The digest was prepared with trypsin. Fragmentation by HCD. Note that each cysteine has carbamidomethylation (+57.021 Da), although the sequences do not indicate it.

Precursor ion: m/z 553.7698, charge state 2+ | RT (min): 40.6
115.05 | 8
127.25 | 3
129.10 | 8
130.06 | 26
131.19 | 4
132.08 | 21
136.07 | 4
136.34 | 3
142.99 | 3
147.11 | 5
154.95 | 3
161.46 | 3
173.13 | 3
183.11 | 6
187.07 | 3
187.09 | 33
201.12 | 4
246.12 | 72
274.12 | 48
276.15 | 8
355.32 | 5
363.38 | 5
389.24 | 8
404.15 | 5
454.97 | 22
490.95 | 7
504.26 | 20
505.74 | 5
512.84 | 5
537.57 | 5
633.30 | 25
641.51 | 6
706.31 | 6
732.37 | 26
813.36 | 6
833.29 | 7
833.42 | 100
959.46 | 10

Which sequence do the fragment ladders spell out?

The precursor ion at m/z 553.7698 carries charge 2+, so its neutral mass is 1105.525 Da.

y ladder (C-terminus first), start = water + proton (19.018):
y1 147.11: +128.09 = K
y2 276.15: +129.04 = perhaps E
y3 389.24: +113.09 = L/I
y4 504.26: +115.02 = D
y5 633.30: +129.04 = E
y6 732.37: +99.07 = V
y7 833.42: +101.05 = T
From: last y ion; to: whole peptide (MH+); difference: 273.11 = a gap (could be C(+57.02) + L/I, or S + W, in either order)

That gives [273.11]TVEDL[129.04]K; these steps do not settle the rest. Mass does not tell L from I, so L stands for either.

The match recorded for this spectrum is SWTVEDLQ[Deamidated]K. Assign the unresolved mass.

SW accounts for the 273.11 gap (calc. 273.111).
Q[Deamidated] accounts for the 129.04 gap (calc. 129.043).
Calculated mass 1105.529 Da; observed 1105.525 Da.

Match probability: 0.99
Fragment assignments: 147.11 y1; 276.15 y2; 389.24 y3; 504.26 y4; 633.30 y5; 732.37 y6; 833.42 y7; 274.12 b2; 129.10 y1-18; 246.12 a2; 173.13 TV-28 internal; 183.11 TV-18 internal; 201.12 TV internal